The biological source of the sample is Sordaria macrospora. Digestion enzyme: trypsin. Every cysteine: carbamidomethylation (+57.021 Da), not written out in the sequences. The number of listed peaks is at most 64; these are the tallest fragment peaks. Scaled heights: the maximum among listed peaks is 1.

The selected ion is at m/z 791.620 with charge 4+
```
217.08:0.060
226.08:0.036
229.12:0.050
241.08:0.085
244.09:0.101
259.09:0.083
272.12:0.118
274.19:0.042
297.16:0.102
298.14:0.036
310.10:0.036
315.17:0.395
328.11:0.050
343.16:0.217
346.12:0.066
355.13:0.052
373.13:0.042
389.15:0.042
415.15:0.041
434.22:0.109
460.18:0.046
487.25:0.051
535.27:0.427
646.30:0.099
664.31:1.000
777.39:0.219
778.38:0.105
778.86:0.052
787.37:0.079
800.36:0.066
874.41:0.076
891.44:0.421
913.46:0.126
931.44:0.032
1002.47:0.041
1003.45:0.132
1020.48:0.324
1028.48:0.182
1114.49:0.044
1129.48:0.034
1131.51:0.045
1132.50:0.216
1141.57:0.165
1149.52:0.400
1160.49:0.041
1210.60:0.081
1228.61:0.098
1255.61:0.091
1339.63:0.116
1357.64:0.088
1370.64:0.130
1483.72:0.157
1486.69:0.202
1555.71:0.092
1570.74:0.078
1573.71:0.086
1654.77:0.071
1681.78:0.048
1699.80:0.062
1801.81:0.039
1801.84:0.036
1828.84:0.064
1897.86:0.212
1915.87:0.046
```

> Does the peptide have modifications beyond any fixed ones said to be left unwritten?
Yes, it is modified: deamidation on N2.

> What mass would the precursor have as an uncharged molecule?
Taking the proton mass 1.00728 off the m/z and then multiplying by 4 gives 3162.451 Da.

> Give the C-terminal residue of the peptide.
R, arginine.

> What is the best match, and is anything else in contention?
AN(deam)GVPLFSSHMIDLSEESVEENIETCVR, 0.95

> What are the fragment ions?
b3-18 226.08 | int ID 229.12 | int EE-18 241.08 | b3 244.09 | int EE 259.09 | int N(deam)GV 272.12 | y2 274.19 | a4 315.17 | int SEE-18 328.11 | b4 343.16 | int SEE 346.12 | int EEN-18 355.13 | int EEN 373.13 | y3 434.22 | y4 535.27 | y5-18 646.30 | y5 664.31 | y6 777.39 | y7-17 874.41 | y7 891.44 | y8-18 1002.47 | y8-17 1003.45 | y8 1020.48 | y9-18 1131.51 | y9-17 1132.50 | y9 1149.52 | b12 1255.61 | b13 1370.64 | b14 1483.72 | b15 1570.74 | b16-18 1681.78 | b16 1699.80 | b17 1828.84 | b18-18 1897.86 | b18 1915.87

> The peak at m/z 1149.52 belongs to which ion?
m/z 1149.52 is y9: the last 9 residues (EENIETCVR), charge 1+.